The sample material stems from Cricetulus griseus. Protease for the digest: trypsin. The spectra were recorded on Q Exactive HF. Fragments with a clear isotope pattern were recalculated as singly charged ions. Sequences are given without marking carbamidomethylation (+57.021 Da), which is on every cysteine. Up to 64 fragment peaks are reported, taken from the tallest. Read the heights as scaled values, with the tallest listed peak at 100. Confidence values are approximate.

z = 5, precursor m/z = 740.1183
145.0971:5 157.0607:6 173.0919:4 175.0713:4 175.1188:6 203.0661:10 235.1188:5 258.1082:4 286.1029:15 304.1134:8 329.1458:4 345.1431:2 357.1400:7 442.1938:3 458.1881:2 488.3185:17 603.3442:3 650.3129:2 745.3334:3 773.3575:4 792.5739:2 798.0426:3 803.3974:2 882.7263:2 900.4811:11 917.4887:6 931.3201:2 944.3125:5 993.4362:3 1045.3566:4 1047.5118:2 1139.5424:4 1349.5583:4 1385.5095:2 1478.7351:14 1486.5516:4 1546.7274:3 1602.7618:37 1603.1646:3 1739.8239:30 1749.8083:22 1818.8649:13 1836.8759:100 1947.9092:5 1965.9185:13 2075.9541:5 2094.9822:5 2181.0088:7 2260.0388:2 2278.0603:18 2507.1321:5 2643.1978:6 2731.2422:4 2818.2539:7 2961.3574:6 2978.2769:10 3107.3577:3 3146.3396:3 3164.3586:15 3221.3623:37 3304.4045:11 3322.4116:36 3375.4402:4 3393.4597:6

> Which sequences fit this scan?
SDTATGGECSSHDNPSQEPHGCSNQRPAEDLTVR [99%]

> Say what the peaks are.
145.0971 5 TA-CO internal
157.0607 6 ?
173.0919 4 TA internal
175.0713 4 a2
175.1188 6 y1
203.0661 10 b2
235.1188 5 PH internal
258.1082 4 QE internal
286.1029 15 b3-H2O
304.1134 8 b3
329.1458 4 ?
345.1431 2 SQE internal
357.1400 7 b4-H2O
442.1938 3 PSQE internal
458.1881 2 b5-H2O
488.3185 17 y4
603.3442 3 y5
650.3129 2 ?
745.3334 3 ?
773.3575 4 ?
792.5739 2 ?
798.0426 3 y21^3
803.3974 2 ?
882.7263 2 ?
900.4811 11 y8
917.4887 6 ?
931.3201 2 ?
944.3125 5 ?
993.4362 3 y26^3
1045.3566 4 ?
1047.5118 2 ?
1139.5424 4 y20^2
1349.5583 4 ?
1385.5095 2 ?
1478.7351 14 ?
1486.5516 4 ?
1546.7274 3 ?
1602.7618 37 y14
1603.1646 3 ?
1739.8239 30 y15
1749.8083 22 ?
1818.8649 13 y16-H2O
1836.8759 100 y16
1947.9092 5 y17-H2O
1965.9185 13 y17
2075.9541 5 y18-H2O
2094.9822 5 ?
2181.0088 7 y19
2260.0388 2 y20-H2O
2278.0603 18 y20
2507.1321 5 y22
2643.1978 6 ?
2731.2422 4 y24
2818.2539 7 y25
2961.3574 6 ?
2978.2769 10 y26
3107.3577 3 ?
3146.3396 3 y28-H2O
3164.3586 15 y28
3221.3623 37 y29
3304.4045 11 y30-H2O
3322.4116 36 y30
3375.4402 4 y31-H2O
3393.4597 6 y31

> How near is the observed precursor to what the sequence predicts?
Error -0.3 ppm vs. calculated m/z 740.1185.

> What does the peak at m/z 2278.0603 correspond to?
The peak at m/z 2278.0603 is the ion y20, which here means the last 20 residues (PSQEPHGCSNQRPAEDLTVR), charge 1+.

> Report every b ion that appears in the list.
b2 and b3.

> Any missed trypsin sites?
Zero.